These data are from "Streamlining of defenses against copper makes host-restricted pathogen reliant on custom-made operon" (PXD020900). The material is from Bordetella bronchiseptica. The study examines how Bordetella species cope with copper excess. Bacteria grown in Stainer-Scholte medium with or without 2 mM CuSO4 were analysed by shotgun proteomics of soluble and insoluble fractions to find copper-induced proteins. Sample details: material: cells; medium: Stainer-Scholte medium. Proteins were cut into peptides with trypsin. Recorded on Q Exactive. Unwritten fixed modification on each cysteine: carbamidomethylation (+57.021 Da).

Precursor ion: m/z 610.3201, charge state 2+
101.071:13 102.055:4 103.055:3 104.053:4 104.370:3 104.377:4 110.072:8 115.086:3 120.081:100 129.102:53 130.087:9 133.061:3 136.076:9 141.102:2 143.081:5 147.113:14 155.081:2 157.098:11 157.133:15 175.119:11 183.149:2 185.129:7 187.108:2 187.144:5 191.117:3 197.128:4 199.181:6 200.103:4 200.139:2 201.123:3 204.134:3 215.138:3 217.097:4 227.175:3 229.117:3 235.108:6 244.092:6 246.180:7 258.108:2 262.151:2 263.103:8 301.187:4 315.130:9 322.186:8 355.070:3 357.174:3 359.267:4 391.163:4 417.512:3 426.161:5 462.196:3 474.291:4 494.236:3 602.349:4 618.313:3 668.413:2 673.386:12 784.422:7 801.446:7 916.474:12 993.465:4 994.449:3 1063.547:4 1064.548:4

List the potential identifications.
1. GVFDQAQDIVK, probability 0.99

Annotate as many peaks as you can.
y1 = 147.113, y2 = 246.180, y3 = 359.267, y4 = 474.291, y5 = 602.349, y6 = 673.386, y7 = 801.446, y8 = 916.474, y9 = 1063.547, b2 = 157.098, y1-NH3 = 130.087, y7-NH3 = 784.422, a2 = 129.102, int. QA = 200.103, int. DI-CO = 201.123, int. DI = 229.117, int. FD-CO = 235.108, int. DQ = 244.092, int. FD = 263.103, int. DQA = 315.130, int. FDQ = 391.163, int. FDQA = 462.196, immonium Q = 101.071, immonium F = 120.081, y9 M+1 = 1064.548

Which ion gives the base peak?
m/z 120.081 is identified as immonium F, representing the immonium ion of phenylalanine.

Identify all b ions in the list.
b2.

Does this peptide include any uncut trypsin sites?
Missed cleavages: none.